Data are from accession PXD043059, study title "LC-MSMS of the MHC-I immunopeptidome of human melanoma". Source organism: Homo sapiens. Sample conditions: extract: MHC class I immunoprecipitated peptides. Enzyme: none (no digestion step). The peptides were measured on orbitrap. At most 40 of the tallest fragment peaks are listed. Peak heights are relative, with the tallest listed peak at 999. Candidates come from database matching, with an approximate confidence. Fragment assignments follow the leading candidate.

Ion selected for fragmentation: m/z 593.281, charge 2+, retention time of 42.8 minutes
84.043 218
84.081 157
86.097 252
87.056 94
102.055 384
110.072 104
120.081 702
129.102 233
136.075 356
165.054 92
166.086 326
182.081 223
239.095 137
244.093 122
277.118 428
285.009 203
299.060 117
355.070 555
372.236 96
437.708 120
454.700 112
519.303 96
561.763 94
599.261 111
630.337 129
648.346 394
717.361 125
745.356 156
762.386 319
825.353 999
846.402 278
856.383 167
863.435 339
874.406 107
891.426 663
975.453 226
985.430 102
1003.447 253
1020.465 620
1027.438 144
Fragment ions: y1 at 166.09; b3 at 372.24; b4 at 519.30; b5 at 648.35; b6 at 762.39; b7 at 891.43; b8 at 1020.47; y2-H2O at 277.12; b5-H2O at 630.34; b6-NH3 at 745.36; b7-NH3 at 874.41; b7-NH3++ at 437.71; b8-NH3 at 1003.45; a7 at 863.44; int. EN at 244.09; E-H2O immonium at 84.04; K-NH3 immonium at 84.08; N immonium at 87.06; E immonium at 102.06; F immonium at 120.08
Proposed sequence: RSKFENEEF 99%
PTMs: none
Monoisotopic mass: 1184.5462 Da
Matched intensity: 55%
Bonds covered: 6 of 8
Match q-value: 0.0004
Species: Homo sapiens
Order taken from the database: R1-K3